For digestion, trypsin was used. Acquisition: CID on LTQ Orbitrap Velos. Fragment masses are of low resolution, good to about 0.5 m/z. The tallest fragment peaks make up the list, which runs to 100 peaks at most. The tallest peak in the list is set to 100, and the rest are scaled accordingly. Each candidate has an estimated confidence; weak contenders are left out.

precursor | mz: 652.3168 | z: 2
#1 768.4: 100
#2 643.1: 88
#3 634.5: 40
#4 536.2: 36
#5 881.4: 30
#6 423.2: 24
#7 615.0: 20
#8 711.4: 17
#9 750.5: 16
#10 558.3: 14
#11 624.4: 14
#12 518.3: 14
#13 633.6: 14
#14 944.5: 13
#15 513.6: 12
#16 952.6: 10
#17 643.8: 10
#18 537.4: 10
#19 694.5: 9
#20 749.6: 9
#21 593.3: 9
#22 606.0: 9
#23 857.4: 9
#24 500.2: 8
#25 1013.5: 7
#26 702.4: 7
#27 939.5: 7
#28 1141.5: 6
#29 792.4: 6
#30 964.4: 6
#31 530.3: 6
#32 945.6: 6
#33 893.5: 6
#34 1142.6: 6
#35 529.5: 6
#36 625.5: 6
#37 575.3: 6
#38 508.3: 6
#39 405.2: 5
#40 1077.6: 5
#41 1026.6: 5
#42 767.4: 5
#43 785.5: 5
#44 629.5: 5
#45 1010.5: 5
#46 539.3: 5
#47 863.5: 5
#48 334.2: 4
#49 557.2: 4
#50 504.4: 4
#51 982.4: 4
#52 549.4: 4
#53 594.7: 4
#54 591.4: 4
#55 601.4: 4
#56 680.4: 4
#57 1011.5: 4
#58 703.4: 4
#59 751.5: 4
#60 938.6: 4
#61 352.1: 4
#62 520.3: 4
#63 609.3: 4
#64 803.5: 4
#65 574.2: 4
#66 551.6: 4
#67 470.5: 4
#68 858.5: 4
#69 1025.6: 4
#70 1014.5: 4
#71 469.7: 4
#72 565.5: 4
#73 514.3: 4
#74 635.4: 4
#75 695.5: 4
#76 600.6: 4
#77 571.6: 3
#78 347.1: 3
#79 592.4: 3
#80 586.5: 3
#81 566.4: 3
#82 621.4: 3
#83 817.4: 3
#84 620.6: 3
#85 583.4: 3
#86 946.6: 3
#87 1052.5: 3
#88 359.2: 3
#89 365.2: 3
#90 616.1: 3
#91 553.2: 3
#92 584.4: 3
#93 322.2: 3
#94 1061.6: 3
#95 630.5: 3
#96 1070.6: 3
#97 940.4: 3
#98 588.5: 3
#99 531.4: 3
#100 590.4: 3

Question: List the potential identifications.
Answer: STYAIGSSNTFR
Confidence: near certain

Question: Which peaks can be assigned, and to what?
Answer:
y2 322.2
y5 624.4
y6 711.4
y7 768.4
y9 952.6
y10++ 558.3
b3 352.1
b5 536.2
b6 593.3
b7 680.4
b8 767.4
b10 982.4
y6-NH3 694.5
y7-H2O 750.5
b3-H2O 334.2
b5-H2O 518.3
b6-H2O 575.3
b8-H2O 749.6
b10-H2O 964.4
a5 508.3
b4 or y3 423.2
y8 or b9 881.4
precursor-H2O++ 643.1
y5 iso1 625.5
y6-NH3 iso1 695.5

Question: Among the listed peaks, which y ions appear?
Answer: y2, y5, y6, y7, y9 and y10.

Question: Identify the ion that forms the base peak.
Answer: m/z 768.4 is labelled y7, which refers to the last 7 residues (GSSNTFR), charge 1+.